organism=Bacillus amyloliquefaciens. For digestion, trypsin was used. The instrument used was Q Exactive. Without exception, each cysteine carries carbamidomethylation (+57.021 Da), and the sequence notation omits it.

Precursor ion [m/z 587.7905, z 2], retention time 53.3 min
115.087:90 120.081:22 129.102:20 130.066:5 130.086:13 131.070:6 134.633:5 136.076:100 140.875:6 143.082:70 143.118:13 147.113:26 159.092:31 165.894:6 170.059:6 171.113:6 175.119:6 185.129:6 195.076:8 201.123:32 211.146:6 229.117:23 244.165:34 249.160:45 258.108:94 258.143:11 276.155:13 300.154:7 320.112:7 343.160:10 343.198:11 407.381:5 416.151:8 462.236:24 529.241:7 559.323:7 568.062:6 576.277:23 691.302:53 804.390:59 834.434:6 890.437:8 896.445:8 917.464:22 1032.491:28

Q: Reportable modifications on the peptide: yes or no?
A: No, there is none to report.

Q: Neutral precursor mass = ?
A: Applying (m/z − 1.00728) × 2 yields 1173.566 Da.

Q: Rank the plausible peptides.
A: AADLLDNWEK (near certain)

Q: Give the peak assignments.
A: 115.087 = a2, 129.102 = y1-H2O, 130.086 = y1-NH3, 143.082 = b2, 147.113 = y1, 159.092 = imm(W), 201.123 = internal DL-CO, 229.117 = internal DL, 258.108 = b3, 258.143 = y2-H2O, 276.155 = y2, 300.154 = internal ADL, 343.160 = internal LDN, 462.236 = y3, 529.241 = internal LDNW, 576.277 = y4, 691.302 = y5, 804.390 = y6, 917.464 = y7, 1032.491 = y8

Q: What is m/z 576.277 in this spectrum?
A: Assignment for m/z 576.277: y4, i.e. the last 4 residues (NWEK), charge 1+.

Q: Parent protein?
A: Glutamate synthase large subunit (gltB, A0AAP3YAL2), residues 1452 to 1461.

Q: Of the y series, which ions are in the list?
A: y1, y2, y3, y4, y5, y6, y7 and y8.